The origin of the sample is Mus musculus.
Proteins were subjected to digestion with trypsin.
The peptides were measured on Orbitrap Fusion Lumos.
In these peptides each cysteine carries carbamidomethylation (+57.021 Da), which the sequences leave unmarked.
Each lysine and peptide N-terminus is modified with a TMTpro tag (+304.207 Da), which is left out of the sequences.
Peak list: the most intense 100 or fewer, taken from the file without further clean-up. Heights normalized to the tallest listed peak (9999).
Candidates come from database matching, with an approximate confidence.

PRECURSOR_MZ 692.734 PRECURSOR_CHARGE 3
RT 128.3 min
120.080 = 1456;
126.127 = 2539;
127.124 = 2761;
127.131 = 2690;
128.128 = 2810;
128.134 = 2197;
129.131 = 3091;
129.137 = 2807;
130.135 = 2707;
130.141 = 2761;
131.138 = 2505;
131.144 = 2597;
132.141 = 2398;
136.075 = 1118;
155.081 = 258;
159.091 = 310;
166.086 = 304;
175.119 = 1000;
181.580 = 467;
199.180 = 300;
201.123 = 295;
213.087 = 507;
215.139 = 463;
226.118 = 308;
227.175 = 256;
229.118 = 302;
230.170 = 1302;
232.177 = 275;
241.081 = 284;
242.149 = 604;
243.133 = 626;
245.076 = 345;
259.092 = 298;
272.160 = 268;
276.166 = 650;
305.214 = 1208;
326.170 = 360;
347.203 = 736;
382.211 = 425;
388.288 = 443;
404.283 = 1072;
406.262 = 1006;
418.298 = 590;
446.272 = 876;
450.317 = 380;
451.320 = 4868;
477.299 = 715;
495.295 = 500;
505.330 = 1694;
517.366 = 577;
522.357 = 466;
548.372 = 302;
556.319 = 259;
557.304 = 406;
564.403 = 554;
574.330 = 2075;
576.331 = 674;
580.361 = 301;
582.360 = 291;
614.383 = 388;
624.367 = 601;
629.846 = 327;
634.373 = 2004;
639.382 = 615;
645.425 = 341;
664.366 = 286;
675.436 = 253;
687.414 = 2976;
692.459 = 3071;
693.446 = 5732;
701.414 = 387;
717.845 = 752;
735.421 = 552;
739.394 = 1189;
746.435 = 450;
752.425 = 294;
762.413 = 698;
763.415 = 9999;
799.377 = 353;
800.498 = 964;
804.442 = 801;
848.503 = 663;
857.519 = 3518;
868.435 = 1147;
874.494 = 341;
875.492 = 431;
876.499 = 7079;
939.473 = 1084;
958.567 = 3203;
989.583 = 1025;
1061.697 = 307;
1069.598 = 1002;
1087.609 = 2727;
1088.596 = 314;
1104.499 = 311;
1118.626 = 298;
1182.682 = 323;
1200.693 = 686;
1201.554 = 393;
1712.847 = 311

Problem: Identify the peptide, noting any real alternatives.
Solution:
#1 TVEELLETGLIQVATR, 0.99

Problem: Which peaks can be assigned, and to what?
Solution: 126.127: tag reporter, 127.124: tag reporter, 127.131: tag reporter, 128.128: tag reporter, 128.134: tag reporter, 129.131: tag reporter, 129.137: tag reporter, 130.135: tag reporter, 130.141: tag reporter, 131.138: tag reporter, 131.144: tag reporter, 132.141: tag reporter, 175.119: y1, 199.180: LL-CO internal, 201.123: VE-CO internal, 215.139: EL-CO internal, 227.175: LL internal, 229.118: VE internal, 241.081: EE-H2O internal, 242.149: IQ internal, 243.133: EL internal, 259.092: EE internal, 272.160: TGL internal, 276.166: y2, 305.214: cleaved tag, 347.203: y3, 406.262: b1, 446.272: y4, 505.330: b2, 556.319: y5-H2O, 557.304: y5-NH3, 574.330: y5, 634.373: b3, 687.414: y6, 735.421: a4, 763.415: b4, 800.498: y7, 848.503: a5, 857.519: y8, 876.499: b5, 958.567: y9, 989.583: b6, 1069.598: y10-H2O, 1087.609: y10, 1118.626: b7, 1182.682: y11-H2O, 1200.693: y11

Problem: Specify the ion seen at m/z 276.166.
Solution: m/z 276.166 = y2; the last 2 residues (TR), charge 1+.